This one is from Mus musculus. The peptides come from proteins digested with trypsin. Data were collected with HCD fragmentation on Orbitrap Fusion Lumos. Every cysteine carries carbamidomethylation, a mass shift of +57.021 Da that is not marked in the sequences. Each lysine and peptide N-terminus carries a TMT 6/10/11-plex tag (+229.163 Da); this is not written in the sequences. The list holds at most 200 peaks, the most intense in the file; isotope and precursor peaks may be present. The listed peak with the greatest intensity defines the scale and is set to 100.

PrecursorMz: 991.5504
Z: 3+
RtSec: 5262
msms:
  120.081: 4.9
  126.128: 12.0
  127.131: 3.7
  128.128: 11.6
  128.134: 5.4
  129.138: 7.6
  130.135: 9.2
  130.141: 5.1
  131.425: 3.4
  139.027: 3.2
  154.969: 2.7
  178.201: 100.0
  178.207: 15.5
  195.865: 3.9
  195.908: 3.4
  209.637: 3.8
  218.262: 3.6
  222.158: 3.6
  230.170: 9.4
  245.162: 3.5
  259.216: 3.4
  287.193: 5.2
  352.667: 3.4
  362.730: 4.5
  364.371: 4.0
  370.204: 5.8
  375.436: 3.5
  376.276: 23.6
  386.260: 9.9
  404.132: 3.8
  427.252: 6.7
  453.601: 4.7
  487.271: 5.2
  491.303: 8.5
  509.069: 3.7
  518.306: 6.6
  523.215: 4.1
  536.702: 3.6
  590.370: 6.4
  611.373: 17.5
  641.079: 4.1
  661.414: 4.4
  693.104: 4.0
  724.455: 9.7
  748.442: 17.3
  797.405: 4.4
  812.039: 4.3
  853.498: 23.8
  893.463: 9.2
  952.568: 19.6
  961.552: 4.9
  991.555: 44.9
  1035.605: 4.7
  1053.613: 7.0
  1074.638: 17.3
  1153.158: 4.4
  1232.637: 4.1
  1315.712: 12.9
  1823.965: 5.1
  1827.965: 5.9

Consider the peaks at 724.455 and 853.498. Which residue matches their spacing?
The observed gap, 129.043, agrees with the residue mass of glutamate (E), 129.043.

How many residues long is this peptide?
Its length is 24 residues.

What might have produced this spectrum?
GVPQIEVTFDIDANGILNVSAVDK 99%

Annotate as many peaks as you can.
mz,ion
120.081,immonium F
126.128,reporter ion
127.131,reporter ion
128.128,reporter ion
128.134,reporter ion
129.138,reporter ion
130.135,reporter ion
130.141,reporter ion
230.170,whole tag
287.193,b1
376.276,y1
386.260,b2
491.303,y2
590.370,y3
611.373,b4
661.414,y4
724.455,b5
748.442,y5
853.498,b6
952.568,b7
961.552,y7
991.555,precursor^3
1035.605,b8-H2O
1053.613,b8
1074.638,y8
1315.712,b10

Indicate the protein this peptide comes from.
Heat shock cognate 71 kDa protein (Hspa8, P63017), residues 470 to 493.

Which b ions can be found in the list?
b1, b2, b4, b5, b6, b7, b8 and b10.

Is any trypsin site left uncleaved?
There are none.